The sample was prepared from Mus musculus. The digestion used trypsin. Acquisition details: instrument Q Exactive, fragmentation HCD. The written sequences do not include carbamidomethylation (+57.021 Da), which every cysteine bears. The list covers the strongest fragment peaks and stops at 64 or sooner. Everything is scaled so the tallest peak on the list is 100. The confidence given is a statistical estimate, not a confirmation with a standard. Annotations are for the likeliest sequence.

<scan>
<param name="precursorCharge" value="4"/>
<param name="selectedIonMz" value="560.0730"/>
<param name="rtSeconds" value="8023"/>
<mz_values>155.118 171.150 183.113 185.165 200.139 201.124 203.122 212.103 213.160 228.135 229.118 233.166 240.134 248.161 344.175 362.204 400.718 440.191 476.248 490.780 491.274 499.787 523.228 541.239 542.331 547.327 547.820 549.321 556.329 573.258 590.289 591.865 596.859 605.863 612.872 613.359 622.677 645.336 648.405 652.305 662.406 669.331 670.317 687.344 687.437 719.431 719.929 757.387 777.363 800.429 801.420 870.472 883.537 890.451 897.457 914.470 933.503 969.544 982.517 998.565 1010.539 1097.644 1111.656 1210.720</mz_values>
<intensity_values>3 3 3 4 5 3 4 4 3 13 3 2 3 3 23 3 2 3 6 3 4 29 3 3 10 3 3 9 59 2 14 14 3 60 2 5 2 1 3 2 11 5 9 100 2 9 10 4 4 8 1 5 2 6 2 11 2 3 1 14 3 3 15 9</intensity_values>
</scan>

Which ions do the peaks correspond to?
{"687.344": "y6", "605.863": "b11^2", "556.329": "b10^2", "499.787": "b9^2", "344.175": "y6^2", "1111.656": "b10", "998.565": "b9", "590.289": "y5", "228.135": "IN internal", "662.406": "b12^2", "914.470": "y8", "719.929": "b13^2 13C", "1210.720": "b11", "670.317": "y6-NH3", "719.431": "b13^2", "800.429": "y7", "476.248": "y4", "200.139": "IN-CO internal", "669.331": "y6-H2O", "491.274": "b9-NH3^2", "212.103": "PN internal", "185.165": "LV-CO internal", "547.327": "b10-H2O^2", "547.820": "b10-NH3^2", "490.780": "b9-H2O^2", "201.124": "SI internal", "440.191": "PNNN internal", "1010.539": "y9-NH3", "541.239": "PNNNT internal", "362.204": "y3", "248.161": "y2", "183.113": "SI-H2O internal", "213.160": "LV internal", "229.118": "ID internal", "596.859": "b11-H2O^2", "883.537": "b8", "400.718": "y7^2"}

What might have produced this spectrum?
KLIRDGSIDLVINLPNNNTK
Match probability: 0.99

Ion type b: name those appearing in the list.
b8, b9, b10, b11, b12 and b13.

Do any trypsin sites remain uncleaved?
The count is 2, after K1 and R4.

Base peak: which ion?
The annotation at m/z 687.344 is y6, which stands for the last 6 residues (PNNNTK), charge 1+.

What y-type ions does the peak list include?
y2, y3, y4, y5, y6, y7 and y8.